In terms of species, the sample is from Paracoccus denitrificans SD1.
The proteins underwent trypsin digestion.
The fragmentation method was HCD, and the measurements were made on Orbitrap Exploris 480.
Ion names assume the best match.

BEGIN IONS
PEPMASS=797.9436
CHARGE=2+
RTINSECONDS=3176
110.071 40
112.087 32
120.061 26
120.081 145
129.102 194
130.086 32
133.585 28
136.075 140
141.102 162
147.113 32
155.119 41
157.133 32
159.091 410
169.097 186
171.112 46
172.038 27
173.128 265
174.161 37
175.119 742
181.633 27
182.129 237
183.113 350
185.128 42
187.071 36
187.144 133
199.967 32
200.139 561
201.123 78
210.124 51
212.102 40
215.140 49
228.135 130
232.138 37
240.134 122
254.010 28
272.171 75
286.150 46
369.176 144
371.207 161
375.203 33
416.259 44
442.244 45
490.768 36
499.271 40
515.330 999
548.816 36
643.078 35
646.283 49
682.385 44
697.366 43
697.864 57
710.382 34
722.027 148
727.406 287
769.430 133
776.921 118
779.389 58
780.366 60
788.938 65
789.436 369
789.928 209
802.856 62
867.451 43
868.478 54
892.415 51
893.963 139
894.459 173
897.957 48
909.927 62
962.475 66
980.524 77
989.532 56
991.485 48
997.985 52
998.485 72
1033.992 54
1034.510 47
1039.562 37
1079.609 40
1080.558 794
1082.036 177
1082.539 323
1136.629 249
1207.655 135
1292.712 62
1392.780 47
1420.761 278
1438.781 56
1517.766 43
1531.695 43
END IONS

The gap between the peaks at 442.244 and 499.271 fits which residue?
Difference 57.027, in line with glycine (G) (residue mass 57.021).

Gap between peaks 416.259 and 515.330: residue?
The step is 99.071; valine (V) has residue mass 99.068 and matches it.

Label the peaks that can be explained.
112.09 imm R-NH3, 157.13 a2, 159.09 imm W, 175.12 y1, 185.13 b2, 228.14 internal AGV, 286.15 y2-NH3, 371.21 b3, 416.26 y3, 442.24 b4, 490.77 y8-NH3^2+, 499.27 b5, 515.33 y4, 548.82 y9^2+, 697.37 y12-NH3^2+, 697.86 y12-NH3^2+ 13C, 710.38 y6-NH3, 727.41 y6, 788.94 prec-H2O^2+, 789.44 prec-NH3^2+, 868.48 b8, 980.52 y8-NH3, 1080.56 b10, 1136.63 y10-NH3, 1207.66 y11-NH3, 1292.71 b12, 1392.78 a13, 1420.76 b13

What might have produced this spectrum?
IAWAGVNRPDVLQR
ID confidence: 99%
Competing matches: nothing close

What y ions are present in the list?
y1, y3, y4, y6 and y9.